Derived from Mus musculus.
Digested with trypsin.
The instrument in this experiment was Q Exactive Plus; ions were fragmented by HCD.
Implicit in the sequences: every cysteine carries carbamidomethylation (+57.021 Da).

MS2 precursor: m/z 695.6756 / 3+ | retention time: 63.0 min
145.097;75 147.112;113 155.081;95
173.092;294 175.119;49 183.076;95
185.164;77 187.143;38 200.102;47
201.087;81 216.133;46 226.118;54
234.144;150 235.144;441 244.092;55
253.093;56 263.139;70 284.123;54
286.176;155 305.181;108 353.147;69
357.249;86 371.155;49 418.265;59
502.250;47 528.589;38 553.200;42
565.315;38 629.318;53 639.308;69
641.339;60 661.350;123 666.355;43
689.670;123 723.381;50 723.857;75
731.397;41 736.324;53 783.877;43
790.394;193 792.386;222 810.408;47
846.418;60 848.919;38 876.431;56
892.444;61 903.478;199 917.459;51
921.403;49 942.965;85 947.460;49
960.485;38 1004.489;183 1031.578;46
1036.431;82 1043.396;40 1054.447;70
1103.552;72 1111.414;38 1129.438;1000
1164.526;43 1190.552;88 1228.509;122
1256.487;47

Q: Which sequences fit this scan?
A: EATSLHDANDKLENELASK
Posterior probability: 99%

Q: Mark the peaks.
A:
  147.112 y1
  234.144 y2
  305.181 y3
  418.265 y4
  661.350 y6
  790.394 y7
  903.478 y8
  1031.578 y9
  723.857 y13^2
  792.386 y14^2
  848.919 y15^2
  892.444 y16^2
  942.965 y17^2
  201.087 b2
  502.250 b5
  639.308 b6
  1054.447 b10
  216.133 y2-H2O
  783.877 y14-NH3^2
  183.076 b2-H2O
  284.123 b3-H2O
  371.155 b4-H2O
  736.324 b7-H2O
  921.403 b9-H2O
  1036.431 b10-H2O
  1164.526 b11-H2O
  173.092 a2
  689.670 parent-H2O^3
  244.092 internal-EN
  253.093 internal-HD

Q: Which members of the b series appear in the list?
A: b2, b5, b6 and b10.

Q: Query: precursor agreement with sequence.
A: m/z calculated: 695.6747. Resulting error: +1.3 ppm.